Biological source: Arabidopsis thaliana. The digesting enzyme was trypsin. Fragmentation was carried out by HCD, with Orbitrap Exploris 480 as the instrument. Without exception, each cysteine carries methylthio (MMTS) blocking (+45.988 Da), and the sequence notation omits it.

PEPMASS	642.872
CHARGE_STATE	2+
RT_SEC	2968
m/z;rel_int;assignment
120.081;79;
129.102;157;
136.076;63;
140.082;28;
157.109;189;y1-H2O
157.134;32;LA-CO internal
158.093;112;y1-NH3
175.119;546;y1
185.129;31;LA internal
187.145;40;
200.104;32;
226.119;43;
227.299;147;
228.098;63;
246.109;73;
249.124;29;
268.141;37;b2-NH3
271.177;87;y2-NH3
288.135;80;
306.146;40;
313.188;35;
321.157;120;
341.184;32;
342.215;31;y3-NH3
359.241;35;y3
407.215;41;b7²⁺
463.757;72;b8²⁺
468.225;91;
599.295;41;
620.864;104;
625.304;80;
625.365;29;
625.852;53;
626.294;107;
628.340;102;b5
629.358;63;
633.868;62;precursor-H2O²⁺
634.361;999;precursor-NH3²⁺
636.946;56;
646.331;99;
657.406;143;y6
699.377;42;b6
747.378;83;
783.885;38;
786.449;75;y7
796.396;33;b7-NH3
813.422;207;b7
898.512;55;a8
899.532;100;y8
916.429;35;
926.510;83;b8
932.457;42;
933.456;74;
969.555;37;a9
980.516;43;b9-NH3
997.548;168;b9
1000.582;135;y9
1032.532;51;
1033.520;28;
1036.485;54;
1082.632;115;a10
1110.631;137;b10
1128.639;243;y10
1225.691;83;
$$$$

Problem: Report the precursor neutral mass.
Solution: 1283.729 Da; that is (m/z − 1.00728) times 2.

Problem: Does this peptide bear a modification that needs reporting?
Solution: No, none to report.

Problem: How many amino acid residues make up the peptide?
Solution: It contains 11 residues.

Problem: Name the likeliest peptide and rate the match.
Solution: RQTIEANLALR [0.99]

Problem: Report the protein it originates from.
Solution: ATP synthase epsilon chain, chloroplastic (atpE, P09468), residues 110 to 120.

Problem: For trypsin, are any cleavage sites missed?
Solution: Yes: after R1 (1 in all).

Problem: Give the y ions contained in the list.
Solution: y1, y3, y6, y7, y8, y9 and y10.

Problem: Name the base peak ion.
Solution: What appears at m/z 634.361 is precursor-NH3²⁺, namely the whole peptide after loss of ammonia.